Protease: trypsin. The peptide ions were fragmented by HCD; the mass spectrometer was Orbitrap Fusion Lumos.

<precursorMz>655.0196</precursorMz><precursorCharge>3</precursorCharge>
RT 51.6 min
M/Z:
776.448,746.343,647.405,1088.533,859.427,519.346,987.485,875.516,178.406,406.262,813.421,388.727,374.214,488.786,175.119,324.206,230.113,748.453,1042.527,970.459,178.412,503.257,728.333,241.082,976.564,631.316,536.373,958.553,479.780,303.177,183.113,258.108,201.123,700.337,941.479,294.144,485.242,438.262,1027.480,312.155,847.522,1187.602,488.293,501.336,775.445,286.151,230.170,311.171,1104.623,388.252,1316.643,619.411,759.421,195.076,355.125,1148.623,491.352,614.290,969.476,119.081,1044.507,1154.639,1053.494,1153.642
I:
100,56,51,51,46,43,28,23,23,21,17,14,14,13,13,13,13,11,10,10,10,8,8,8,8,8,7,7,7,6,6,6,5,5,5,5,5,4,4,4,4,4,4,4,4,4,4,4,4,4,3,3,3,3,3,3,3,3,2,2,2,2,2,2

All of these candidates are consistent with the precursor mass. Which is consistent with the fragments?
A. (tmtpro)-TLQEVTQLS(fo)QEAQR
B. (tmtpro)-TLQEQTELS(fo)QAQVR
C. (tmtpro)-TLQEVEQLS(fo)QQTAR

Answer: A

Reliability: 90%
Explained peaks: 776.448 is b(4), 746.343 is y(6), 647.405 is b(3), 1088.533 is y(9), 859.427 is y(7), 519.346 is b(2), 987.485 is y(8), 875.516 is b(5), 406.262 is b(1), 374.214 is y(3), 175.119 is y(1), 230.113 is internal-TQ, 748.453 is a(4), 970.459 is y(8)-NH3, 503.257 is y(4), 728.333 is y(6)-H2O, 976.564 is b(6), 631.316 is y(5), 958.553 is b(6)-H2O, 303.177 is y(2), 183.113 is internal-VT-H2O, 258.108 is internal-QE, 201.123 is internal-VT, 485.242 is y(4)-H2O, 847.522 is a(5), 1187.602 is y(10), 501.336 is b(2)-H2O, 286.151 is y(2)-NH3, 1104.623 is b(7), 1316.643 is y(11), 619.411 is a(3), 759.421 is b(4)-NH3, 491.352 is a(2), 614.290 is y(5)-NH3, 969.476 is y(8)-H2O